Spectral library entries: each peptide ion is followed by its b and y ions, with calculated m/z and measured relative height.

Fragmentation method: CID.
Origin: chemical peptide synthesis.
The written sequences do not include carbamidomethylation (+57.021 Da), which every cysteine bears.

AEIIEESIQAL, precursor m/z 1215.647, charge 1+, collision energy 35
427.255; 0.01 "b_4"
444.282; 0.01 "y_4"
531.314; 0.01 "y_5"
556.298; 0.02 "b_5"
660.356; 0.02 "y_6"
685.340; 0.07 "b_6"
772.372; 0.11 "b_7"
789.399; 0.02 "y_7"
885.456; 0.20 "b_8"
902.483; 0.01 "y_8"
1013.515; 0.23 "b_9"
1015.567; 0.01 "y_9"
1084.552; 1.00 "b_10"
1144.610; 0.01 "y_10"

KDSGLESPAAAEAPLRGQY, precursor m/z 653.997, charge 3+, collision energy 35
244.129; 0.01 "b_2"
251.137; 0.01 "b_5++"
262.135; 0.01 "y_4++"
310.140; 0.01 "y_2"
315.658; 0.01 "b_6++"
331.161; 0.01 "b_3"
359.174; 0.03 "b_7++"
367.161; 0.17 "y_3"
367.203; 0.17 "y_6++"
388.183; 0.01 "b_4"
402.722; 0.08 "y_7++"
443.219; 0.01 "b_9++"
467.243; 0.03 "y_8++"
478.738; 0.04 "b_10++"
501.267; 0.02 "b_5"
502.762; 0.04 "y_9++"
514.256; 0.14 "b_11++"
523.262; 0.05 "y_4"
538.280; 0.03 "y_10++"
578.778; 0.37 "b_12++"
614.296; 1.00 "b_13++"
622.325; 0.07 "y_12++"
630.309; 0.09 "b_6"
636.346; 0.23 "y_5"
662.823; 0.01 "b_14++"
665.841; 0.02 "y_13++"
717.341; 0.04 "b_7"
719.365; 0.05 "b_15++"
730.362; 0.01 "y_14++"
733.399; 0.70 "y_6"
797.415; 0.27 "b_16++"
804.436; 0.18 "y_7"
814.394; 0.01 "b_8"
815.415; 0.01 "y_16++"
825.926; 0.04 "b_17++"
858.931; 0.01 "y_17++"
885.431; 0.02 "b_9"
889.955; 0.54 "b_18++"
916.445; 0.03 "y_18++"
933.479; 0.06 "y_8"
956.468; 0.05 "b_10"
1004.516; 0.02 "y_9"
1027.505; 0.04 "b_11"
1075.553; 0.01 "y_10"
1146.590; 0.01 "y_11"
1156.548; 0.04 "b_12"
1227.585; 0.05 "b_13"
1243.643; 0.01 "y_12"

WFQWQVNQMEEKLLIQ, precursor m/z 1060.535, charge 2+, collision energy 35
334.155; 0.01 "b_2"
373.245; 0.02 "y_3"
462.214; 0.06 "b_3"
486.329; 0.02 "y_4"
502.278; 0.01 "y_8++"
566.308; 0.01 "y_9++"
614.424; 0.05 "y_5"
623.329; 0.01 "y_10++"
648.293; 0.06 "b_4"
743.466; 0.06 "y_6"
776.352; 0.08 "b_5"
872.509; 0.10 "y_7"
874.417; 0.40 "b_13++"
875.420; 0.22 "b_6"
893.961; 0.04 "y_14++"
930.959; 1.00 "b_14++"
967.496; 0.04 "y_15++"
987.501; 0.57 "b_15++"
989.463; 0.09 "b_7"
1003.549; 0.10 "y_8"
1117.521; 0.06 "b_8"
1131.608; 0.04 "y_9"
1245.651; 0.16 "y_10"
1248.562; 0.07 "b_9"
1344.719; 0.09 "y_11"
1377.604; 0.08 "b_10"
1472.778; 0.06 "y_12"
1506.647; 0.12 "b_11"
1634.742; 0.04 "b_12"
1658.857; 0.05 "y_13"
1747.826; 0.09 "b_13"
1786.916; 0.01 "y_14"
1860.910; 0.15 "b_14"
1973.994; 0.01 "b_15"

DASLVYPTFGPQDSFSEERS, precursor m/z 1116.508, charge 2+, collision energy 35
387.187; 0.03 "b_4"
391.194; 0.02 "y_3"
486.256; 0.10 "b_5"
520.236; 0.01 "y_4"
591.257; 0.01 "y_10++"
607.268; 0.04 "y_5"
619.768; 0.01 "y_11++"
649.319; 0.14 "b_6"
693.302; 0.01 "y_12++"
746.372; 0.02 "b_7"
754.337; 0.04 "y_6"
792.352; 0.22 "y_14++"
841.369; 0.06 "y_7"
847.420; 0.03 "b_8"
873.884; 0.60 "y_15++"
923.418; 0.05 "y_16++"
956.396; 0.05 "y_8"
979.960; 0.06 "y_17++"
994.488; 0.17 "b_9"
1023.476; 0.04 "y_18++"
1051.510; 0.09 "b_10"
1058.995; 0.25 "y_19++"
1063.987; 0.25 "b_19++"
1084.454; 0.18 "y_9"
1148.562; 0.02 "b_11"
1181.507; 0.14 "y_10"
1238.528; 0.47 "y_11"
1276.621; 0.02 "b_12"
1385.597; 0.11 "y_12"
1391.648; 0.03 "b_13"
1478.680; 0.03 "b_14"
1486.645; 0.05 "y_13"
1583.697; 1.00 "y_14"
1625.748; 0.02 "b_15"
1712.780; 0.01 "b_16"
1746.761; 0.29 "y_15"
1841.823; 0.02 "b_17"
1845.829; 0.03 "y_16"
1958.913; 0.01 "y_17"
1970.865; 0.01 "b_18"

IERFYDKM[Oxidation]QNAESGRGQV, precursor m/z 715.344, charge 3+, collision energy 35
230.137; 0.01 "y_4++"
243.134; 0.03 "b_2"
246.145; 0.01 "y_2"
302.164; 0.01 "y_6++"
303.166; 0.01 "y_3"
355.187; 0.01 "b_5++"
399.235; 0.14 "b_3"
402.204; 0.01 "y_8++"
459.225; 0.04 "y_9++"
459.267; 0.04 "y_4"
476.748; 0.02 "b_7++"
516.289; 0.27 "y_5"
523.255; 0.03 "y_10++"
546.303; 0.07 "b_4"
550.266; 0.11 "b_8++"
596.772; 0.17 "y_11++"
603.321; 0.90 "y_6"
614.295; 0.38 "b_9++"
660.820; 0.54 "y_12++"
671.316; 0.29 "b_10++"
706.835; 0.09 "b_11++"
709.367; 0.07 "b_5"
718.333; 0.01 "y_13++"
732.363; 1.00 "y_7"
771.356; 0.14 "b_12++"
799.865; 0.05 "y_14++"
803.401; 0.81 "y_8"
814.872; 0.06 "b_13++"
824.394; 0.98 "b_6"
843.383; 0.02 "b_14++"
873.399; 0.11 "y_15++"
917.444; 0.59 "y_9"
921.434; 0.07 "b_15++"
949.944; 0.07 "b_16++"
951.450; 0.05 "y_16++"
952.489; 0.54 "b_7"
1013.974; 0.04 "b_17++"
1015.971; 0.03 "y_17++"
1045.502; 0.27 "y_10"
1099.524; 0.06 "b_8"
1192.537; 0.05 "y_11"
1227.583; 0.01 "b_9"
1320.632; 0.01 "y_12"
1341.626; 0.01 "b_10"
1412.663; 0.01 "b_11"
1685.759; 0.01 "b_14"

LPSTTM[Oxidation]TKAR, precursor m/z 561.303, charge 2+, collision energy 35
175.119; 0.04 "y_1"
211.144; 0.03 "b_2"
246.156; 0.03 "y_2"
298.176; 0.02 "b_3"
362.195; 0.02 "y_6++"
374.251; 0.02 "y_3"
399.224; 0.02 "b_4"
412.718; 0.04 "y_7++"
438.728; 0.05 "b_8++"
456.234; 0.23 "y_8++"
474.247; 0.01 "b_9++"
475.299; 0.06 "y_4"
500.271; 0.02 "b_5"
504.761; 1.00 "y_9++"
622.334; 0.04 "y_5"
647.307; 0.01 "b_6"
723.382; 0.07 "y_6"
748.355; 0.05 "b_7"
824.429; 0.07 "y_7"
876.450; 0.04 "b_8"
911.461; 0.21 "y_8"
947.487; 0.03 "b_9"
1008.514; 0.02 "y_9"

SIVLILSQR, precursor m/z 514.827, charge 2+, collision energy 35
175.119; 0.12 "y_1"
201.123; 0.18 "b_2"
252.150; 0.01 "y_4++"
300.192; 0.33 "b_3"
303.178; 0.27 "y_2"
308.692; 0.01 "y_5++"
365.235; 0.02 "y_6++"
390.210; 1.00 "y_3"
413.276; 0.43 "b_4"
414.769; 0.32 "y_7++"
471.311; 0.03 "y_8++"
503.294; 0.86 "y_4"
526.360; 0.32 "b_5"
616.378; 0.50 "y_5"
639.444; 0.62 "b_6"
726.476; 0.20 "b_7"
729.462; 0.42 "y_6"
828.530; 0.43 "y_7"
854.535; 0.07 "b_8"
941.614; 0.01 "y_8"

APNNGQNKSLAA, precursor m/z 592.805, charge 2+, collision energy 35
169.097; 0.01 "b_2"
274.176; 0.04 "y_3"
283.140; 0.03 "b_3"
361.208; 0.04 "y_4"
366.206; 0.01 "y_7++"
397.183; 0.11 "b_4"
412.704; 0.10 "b_8++"
451.738; 0.02 "y_9++"
454.204; 0.06 "b_5"
456.220; 0.04 "b_9++"
489.303; 0.13 "y_5"
508.760; 0.06 "y_10++"
512.762; 0.41 "b_10++"
548.281; 1.00 "b_11++"
557.286; 0.71 "y_11++"
582.263; 0.13 "b_6"
603.346; 0.09 "y_6"
696.306; 0.16 "b_7"
731.405; 0.03 "y_7"
788.426; 0.15 "y_8"
824.401; 0.26 "b_8"
902.469; 0.09 "y_9"
911.433; 0.09 "b_9"
1016.512; 0.09 "y_10"
1024.517; 0.32 "b_10"
1095.554; 0.01 "b_11"
1113.565; 0.01 "y_11"

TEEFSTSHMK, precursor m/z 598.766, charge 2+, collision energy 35
231.098; 0.46 "b_2"
278.153; 0.11 "y_2"
302.150; 0.01 "y_5++"
360.140; 0.25 "b_3"
415.212; 0.10 "y_3"
419.200; 0.03 "y_7++"
460.193; 0.02 "b_8++"
483.721; 0.37 "y_8++"
502.244; 0.20 "y_4"
507.209; 0.13 "b_4"
548.242; 0.16 "y_9++"
603.292; 0.01 "y_5"
690.324; 0.69 "y_6"
695.288; 0.02 "b_6"
782.320; 0.02 "b_7"
837.392; 0.74 "y_7"
919.379; 0.13 "b_8"
966.435; 1.00 "y_8"
1050.420; 0.17 "b_9"
1095.478; 0.01 "y_9"

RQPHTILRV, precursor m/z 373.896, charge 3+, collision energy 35
118.086; 0.20 "y_1"
137.597; 0.01 "y_2++"
143.087; 0.05 "b_2++"
194.139; 0.01 "y_3++"
260.143; 1.00 "b_4++"
274.187; 0.29 "y_2"
285.167; 0.17 "b_2"
310.667; 0.94 "b_5++"
369.735; 0.04 "y_6++"
382.220; 0.08 "b_3"
387.271; 0.77 "y_3"
418.261; 0.08 "y_7++"
423.751; 0.14 "b_7++"
482.290; 0.03 "y_8++"
500.355; 0.72 "y_4"
501.801; 0.52 "b_8++"
519.279; 0.45 "b_4"
601.403; 0.99 "y_5"
620.326; 0.02 "b_5"
733.410; 0.01 "b_6"
738.462; 0.01 "y_6"
835.515; 0.03 "y_7"

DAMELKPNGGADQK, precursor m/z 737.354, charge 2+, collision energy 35
275.171; 0.14 "y_2"
318.112; 0.06 "b_3"
345.164; 0.01 "y_7++"
390.198; 0.02 "y_3"
393.691; 0.01 "y_8++"
447.154; 0.20 "b_4"
450.218; 0.01 "b_8++"
457.738; 0.01 "y_9++"
461.235; 0.01 "y_4"
478.729; 0.01 "b_9++"
514.280; 0.04 "y_10++"
518.257; 0.02 "y_5"
560.238; 0.18 "b_5"
575.278; 0.05 "y_6"
578.801; 0.02 "y_11++"
600.272; 0.01 "b_12++"
644.322; 0.10 "y_12++"
664.301; 0.01 "b_13++"
679.840; 0.23 "y_13++"
688.333; 0.02 "b_6"
689.321; 0.04 "y_7"
785.386; 0.02 "b_7"
786.374; 1.00 "y_8"
899.429; 0.03 "b_8"
914.469; 0.28 "y_9"
956.451; 0.01 "b_9"
1013.472; 0.02 "b_10"
1027.553; 0.17 "y_10"
1084.509; 0.04 "b_11"
1156.596; 0.04 "y_11"
1199.536; 0.56 "b_12"
1287.636; 0.01 "y_12"
1327.595; 0.04 "b_13"

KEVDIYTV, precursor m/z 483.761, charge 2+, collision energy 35
219.134; 0.38 "y_2"
258.145; 0.01 "b_2"
293.166; 0.01 "b_5++"
357.213; 0.10 "b_3"
374.697; 0.02 "b_6++"
382.197; 0.70 "y_3"
425.221; 0.66 "b_7++"
472.240; 0.05 "b_4"
495.281; 0.02 "y_4"
585.324; 1.00 "b_5"
610.308; 0.07 "y_5"
709.377; 0.02 "y_6"
748.388; 0.75 "b_6"
838.419; 0.01 "y_7"
849.435; 0.84 "b_7"